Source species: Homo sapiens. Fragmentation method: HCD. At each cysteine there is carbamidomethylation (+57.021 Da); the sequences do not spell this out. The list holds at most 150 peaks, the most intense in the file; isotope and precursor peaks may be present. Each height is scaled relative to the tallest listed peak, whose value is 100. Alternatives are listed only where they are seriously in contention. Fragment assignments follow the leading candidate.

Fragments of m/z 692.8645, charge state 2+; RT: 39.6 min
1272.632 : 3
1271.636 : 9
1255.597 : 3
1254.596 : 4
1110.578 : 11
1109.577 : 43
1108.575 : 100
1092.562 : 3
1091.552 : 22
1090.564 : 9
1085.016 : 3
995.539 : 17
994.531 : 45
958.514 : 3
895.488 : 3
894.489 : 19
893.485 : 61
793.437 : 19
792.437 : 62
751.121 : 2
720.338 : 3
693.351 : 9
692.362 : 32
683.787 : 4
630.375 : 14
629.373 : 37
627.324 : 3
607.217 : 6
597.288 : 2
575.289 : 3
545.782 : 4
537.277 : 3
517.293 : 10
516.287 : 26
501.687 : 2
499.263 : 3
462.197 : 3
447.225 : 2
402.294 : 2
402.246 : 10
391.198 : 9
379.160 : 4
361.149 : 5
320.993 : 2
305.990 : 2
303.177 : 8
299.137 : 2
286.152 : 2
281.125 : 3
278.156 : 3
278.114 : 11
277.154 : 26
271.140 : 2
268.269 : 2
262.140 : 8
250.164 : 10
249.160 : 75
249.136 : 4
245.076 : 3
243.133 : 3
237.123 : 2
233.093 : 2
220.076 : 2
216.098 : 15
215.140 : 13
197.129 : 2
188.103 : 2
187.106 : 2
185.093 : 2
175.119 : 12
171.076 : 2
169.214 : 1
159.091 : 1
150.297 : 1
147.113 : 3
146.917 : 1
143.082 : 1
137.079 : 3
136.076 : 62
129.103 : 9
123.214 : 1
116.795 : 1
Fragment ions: [(175.119, "y1 +R"), (303.177, "y2 +Q"), (402.246, "y3 +V"), (516.287, "y4 +N"), (629.373, "y5 +L"), (792.437, "y6 +Y"), (893.485, "y7 +T"), (994.531, "y8 +T"), (1108.575, "y9 +N"), (1271.636, "y10 +Y"), (277.154, "b2 +IY"), (391.198, "b3 +N"), (286.152, "y2-NH3"), (499.263, "y4-NH3"), (1090.564, "y9-H2O"), (1091.552, "y9-NH3"), (545.782, "y9-H2O++"), (249.160, "a2"), (188.103, "int NT-CO"), (216.098, "int NT"), (278.114, "int YN"), (361.149, "int YNT-H2O"), (379.160, "int YNT"), (136.076, "immonium Y"), (137.079, "immonium Y M+1"), (250.164, "a2 M+1"), (278.156, "b2 M+1"), (517.293, "y4 M+1"), (630.375, "y5 M+1"), (793.437, "y6 M+1"), (894.489, "y7 M+1"), (895.488, "y7 M+2"), (995.539, "y8 M+1"), (1092.562, "y9-NH3 M+1"), (1109.577, "y9 M+1"), (1110.578, "y9 M+2"), (1272.632, "y10 M+1")]
First choice: IYNTTYLNVQR, probability 99%
Chemical formula: C62H97N17O19; Calculated monoisotopic mass: 1383.7147 Da; Error: -0.2 ppm; Share of listed intensity explained: 83%; Bonds covered: 10 of 10; Source protein: Alpha-1-acid glycoprotein 1 (ORM1, P02763); Precursor neutral mass: 1383.714 Da; Order not shown by the fragments: none